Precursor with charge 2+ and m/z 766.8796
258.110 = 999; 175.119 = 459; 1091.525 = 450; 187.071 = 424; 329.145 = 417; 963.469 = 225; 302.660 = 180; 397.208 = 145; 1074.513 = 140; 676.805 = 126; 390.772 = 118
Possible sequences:
  DAAAIQTSADELTAR (confidence 0.90)
Chemical formula: C62H105N19O26; Calculated mass: 1531.7478 Da; Precursor error: -2.1 ppm; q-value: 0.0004; Precursor neutral mass: 1531.745 Da; Order not fixed by the main ion series: D1-A2, T7-A14
Labelled peaks: y1 175.119; b2 187.071; b3 258.110; b4 329.145; y9 963.469; y10-NH3 1074.513; y10 1091.525

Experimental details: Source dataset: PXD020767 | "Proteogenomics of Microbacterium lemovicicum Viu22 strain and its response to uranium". The sample was obtained from Microbacterium sp. LEw-1055. Conditions of this sample: strain: Viu22. Cleavage enzyme: trypsin. Measured on Q Exactive HF.